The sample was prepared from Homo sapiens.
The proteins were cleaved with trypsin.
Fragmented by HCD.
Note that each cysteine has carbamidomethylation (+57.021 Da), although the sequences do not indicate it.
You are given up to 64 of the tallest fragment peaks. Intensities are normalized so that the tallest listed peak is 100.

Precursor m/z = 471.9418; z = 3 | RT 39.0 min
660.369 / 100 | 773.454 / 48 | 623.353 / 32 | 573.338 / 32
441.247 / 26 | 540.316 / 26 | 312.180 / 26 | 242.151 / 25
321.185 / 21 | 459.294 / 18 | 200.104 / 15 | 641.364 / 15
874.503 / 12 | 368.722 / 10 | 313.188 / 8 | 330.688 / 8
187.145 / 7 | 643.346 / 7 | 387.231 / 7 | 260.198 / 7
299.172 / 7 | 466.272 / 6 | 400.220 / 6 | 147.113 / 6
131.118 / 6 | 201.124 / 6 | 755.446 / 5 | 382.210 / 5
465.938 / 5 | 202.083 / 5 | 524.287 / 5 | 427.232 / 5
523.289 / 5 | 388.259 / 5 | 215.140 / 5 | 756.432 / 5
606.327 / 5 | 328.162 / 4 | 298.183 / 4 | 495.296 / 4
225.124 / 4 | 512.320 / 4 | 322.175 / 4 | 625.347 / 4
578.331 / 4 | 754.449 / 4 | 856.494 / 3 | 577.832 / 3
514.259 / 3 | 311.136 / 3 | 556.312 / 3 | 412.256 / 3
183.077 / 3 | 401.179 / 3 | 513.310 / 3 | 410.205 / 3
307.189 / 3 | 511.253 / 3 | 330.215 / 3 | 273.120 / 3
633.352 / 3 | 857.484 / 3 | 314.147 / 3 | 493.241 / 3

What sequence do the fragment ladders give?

With a charge of 3+, the precursor at m/z 471.9418 amounts to 1412.804 Da as a neutral molecule.

From the C-terminus, the y series, with water plus one proton (19.018) as its origin:
y1 147.113: +128.095 = K
y2 260.198: +113.085 = L/I
y3 388.259: +128.061 = Q
y4 459.294: +71.035 = A
y5 573.338: +114.044 = N
y6 660.369: +87.031 = S
y7 773.454: +113.085 = L/I
y8 874.503: +101.049 = T
Gap between the last y ion and the whole peptide (MH+): 539.31 = a gap that this step does not resolve

From the N-terminus, the b series, with one proton (1.007) as its origin:
b2 242.151: +241.144 = a gap consistent with L/I + Q
b3 313.188: +71.037 = A
b4 441.247: +128.059 = Q
b5 540.316: +99.069 = V
b6 641.364: +101.048 = T
b7 754.449: +113.085 = L/I

Combined: [241.144]AQVTLSNAQLK. These steps give only the mass of each gap. I and L are not distinguished.

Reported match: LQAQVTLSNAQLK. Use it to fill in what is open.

- LQ: calculated 241.143, observed 241.144
The whole peptide comes to 1412.799 Da, against 1412.804 measured.

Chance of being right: 0.99
Annotation: 147.113 (y1), 260.198 (y2), 388.259 (y3), 459.294 (y4), 573.338 (y5), 660.369 (y6), 330.688 (y6++), 773.454 (y7), 387.231 (y7++), 874.503 (y8), 242.151 (b2), 313.188 (b3), 441.247 (b4), 540.316 (b5), 641.364 (b6), 754.449 (b7), 556.312 (y5-NH3), 643.346 (y6-NH3), 322.175 (y6-NH3++), 755.446 (y7-H2O), 756.432 (y7-NH3), 856.494 (y8-H2O), 577.832 (y11-H2O++), 225.124 (b2-NH3), 523.289 (b5-NH3), 623.353 (b6-H2O), 512.320 (a5), 465.938 (precursor-H2O+++), 187.145 (int(TL-CO)), 200.104 (int(QA)), 201.124 (int(VT)), 202.083 (int(SN)), 215.140 (int(TL)), 273.120 (int(SNA)), 299.172 (int(AQV)), 314.147 (int(NAQ)), 328.162 (int(QAQ)), 400.220 (int(AQVT)), 401.179 (int(SNAQ)), 427.232 (int(QAQV)), 466.272 (precursor-H2O+++ iso1), 578.331 (y11-H2O++ iso1)